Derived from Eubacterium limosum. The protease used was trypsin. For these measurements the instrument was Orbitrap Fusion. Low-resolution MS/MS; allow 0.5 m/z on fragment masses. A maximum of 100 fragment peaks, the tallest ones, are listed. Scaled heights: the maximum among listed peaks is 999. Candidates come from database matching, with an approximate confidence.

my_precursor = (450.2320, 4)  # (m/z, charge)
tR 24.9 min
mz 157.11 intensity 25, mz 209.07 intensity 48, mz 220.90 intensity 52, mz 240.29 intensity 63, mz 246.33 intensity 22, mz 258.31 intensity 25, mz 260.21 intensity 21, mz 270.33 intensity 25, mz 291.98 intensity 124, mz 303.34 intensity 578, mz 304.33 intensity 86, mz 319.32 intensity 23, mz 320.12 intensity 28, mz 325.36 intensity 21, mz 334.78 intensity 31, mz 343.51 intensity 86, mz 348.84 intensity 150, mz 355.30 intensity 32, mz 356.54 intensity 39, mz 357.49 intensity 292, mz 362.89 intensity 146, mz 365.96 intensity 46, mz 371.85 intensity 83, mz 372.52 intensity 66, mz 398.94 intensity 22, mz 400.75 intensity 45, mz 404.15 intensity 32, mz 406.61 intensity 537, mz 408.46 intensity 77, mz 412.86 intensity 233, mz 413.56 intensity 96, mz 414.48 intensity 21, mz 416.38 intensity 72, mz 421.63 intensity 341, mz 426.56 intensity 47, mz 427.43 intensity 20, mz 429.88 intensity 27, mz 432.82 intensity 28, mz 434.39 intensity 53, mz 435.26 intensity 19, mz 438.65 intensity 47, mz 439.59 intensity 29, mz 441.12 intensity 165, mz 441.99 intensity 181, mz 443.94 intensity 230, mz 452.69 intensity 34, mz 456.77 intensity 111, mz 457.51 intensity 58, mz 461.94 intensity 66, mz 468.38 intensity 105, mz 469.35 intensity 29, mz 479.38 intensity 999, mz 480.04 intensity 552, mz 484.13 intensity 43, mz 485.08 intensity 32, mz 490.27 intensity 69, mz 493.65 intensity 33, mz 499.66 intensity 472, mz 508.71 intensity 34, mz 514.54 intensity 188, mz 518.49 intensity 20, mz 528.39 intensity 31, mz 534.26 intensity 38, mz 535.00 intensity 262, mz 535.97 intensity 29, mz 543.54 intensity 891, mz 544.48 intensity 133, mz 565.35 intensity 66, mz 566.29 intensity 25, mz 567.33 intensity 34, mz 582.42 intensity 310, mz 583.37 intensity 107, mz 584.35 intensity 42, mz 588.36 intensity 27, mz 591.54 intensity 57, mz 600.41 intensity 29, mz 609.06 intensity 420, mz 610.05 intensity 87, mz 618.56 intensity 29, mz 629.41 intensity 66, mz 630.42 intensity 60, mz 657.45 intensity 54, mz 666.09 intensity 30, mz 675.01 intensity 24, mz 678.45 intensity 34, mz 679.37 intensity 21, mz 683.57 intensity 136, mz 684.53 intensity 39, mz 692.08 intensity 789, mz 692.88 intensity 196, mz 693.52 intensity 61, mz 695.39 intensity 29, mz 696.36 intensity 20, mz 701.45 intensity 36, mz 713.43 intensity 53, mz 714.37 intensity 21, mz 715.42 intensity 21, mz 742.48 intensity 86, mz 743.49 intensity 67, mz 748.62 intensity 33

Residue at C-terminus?
R, arginine.

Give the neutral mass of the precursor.
1796.899 Da, i.e. (m/z − 1.00728) × 4.

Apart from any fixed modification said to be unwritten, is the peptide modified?
The answer is no.

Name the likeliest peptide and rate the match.
KEPLNMQAAHDFIGAR
Confidence: 0.99

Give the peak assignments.
b5(2+)	291.98
y3	303.34
b6(2+)	357.49
y10(3+)	362.89
b7(2+)	421.63
y8(2+)	443.94
b8(2+)	456.77
b4	468.38
b4+i	469.35
y9(2+)	479.38
b13(3+)	499.66
y14(3+)	514.54
y10(2+)	543.54
b5	582.42
b5+i	583.37
y11(2+)	609.06
y6	678.45
b12(2+)	692.08

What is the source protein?
Aldehyde ferredoxin oxidoreductase (B2M23_16025, A0AAC9W3R8), residues 20 to 35; the same sequence is also encoded elsewhere (other genes: 1).